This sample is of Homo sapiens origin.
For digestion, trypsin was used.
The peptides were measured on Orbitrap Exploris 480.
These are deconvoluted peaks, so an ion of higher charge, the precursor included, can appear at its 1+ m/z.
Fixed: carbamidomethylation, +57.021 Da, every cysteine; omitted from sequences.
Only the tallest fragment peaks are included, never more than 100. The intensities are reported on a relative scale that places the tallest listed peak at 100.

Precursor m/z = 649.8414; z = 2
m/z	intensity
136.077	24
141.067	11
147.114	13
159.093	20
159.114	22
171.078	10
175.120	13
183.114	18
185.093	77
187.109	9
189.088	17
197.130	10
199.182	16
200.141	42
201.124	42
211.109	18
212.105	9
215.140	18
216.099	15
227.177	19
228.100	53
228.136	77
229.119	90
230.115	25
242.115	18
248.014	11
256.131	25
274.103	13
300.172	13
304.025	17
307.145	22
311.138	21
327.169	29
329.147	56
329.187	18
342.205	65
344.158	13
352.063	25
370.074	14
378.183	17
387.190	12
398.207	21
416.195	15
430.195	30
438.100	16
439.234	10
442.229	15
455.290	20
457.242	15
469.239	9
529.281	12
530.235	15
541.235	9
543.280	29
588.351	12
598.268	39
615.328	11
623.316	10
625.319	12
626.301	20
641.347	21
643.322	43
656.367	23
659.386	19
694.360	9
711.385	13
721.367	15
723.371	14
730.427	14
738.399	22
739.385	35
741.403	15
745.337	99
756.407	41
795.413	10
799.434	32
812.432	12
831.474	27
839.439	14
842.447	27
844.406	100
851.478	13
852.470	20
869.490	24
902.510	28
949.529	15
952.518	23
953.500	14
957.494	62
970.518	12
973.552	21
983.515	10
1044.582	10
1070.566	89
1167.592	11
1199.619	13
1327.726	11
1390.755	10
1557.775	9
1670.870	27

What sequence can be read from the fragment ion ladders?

The 2+ precursor at m/z 649.8414 corresponds to a neutral mass of 1297.668 Da.

Reading the y ions from the C-terminus, with water plus a proton (19.018) as the start:
y1 147.114: +128.096 = K
y2 307.145: +160.031 = C(+57.02)
y3 378.183: +71.038 = A
y5 598.268: +220.085 = a gap, perhaps G + Y
y6 745.337: +147.069 = F
y7 844.406: +99.069 = V
y8 957.494: +113.088 = L/I
y9 1070.566: +113.072 = L/I
y10 1199.619: +129.053 = E
The gap from the last y ion to the whole peptide (MH+) is 99.06, which corresponds to V

b series, read from the N-terminus, starting from a proton (1.007):
b2 229.119: +228.112 = a gap, perhaps D + L/I, or E + V, or M + P
b3 342.205: +113.086 = L/I
b4 455.290: +113.085 = L/I

Sequence with mass gaps: VELLVF[gap 220.085]ACK. Leu and Ile weigh the same, so both are written L.

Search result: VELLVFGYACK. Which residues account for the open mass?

GY accounts for the 220.085 gap (calc. 220.085).
Whole peptide: calculated 1297.674 Da, measured 1297.668.

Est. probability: 99%
Peak identities:
844.41  y7
745.34  y6
229.12  b2
1070.57  y9
342.21  b3
957.49  y8
201.12  a2
598.27  y5
136.08  immonium Y
307.15  y2
455.29  b4
211.11  b2-18
378.18  y3
1199.62  y10
147.11  y1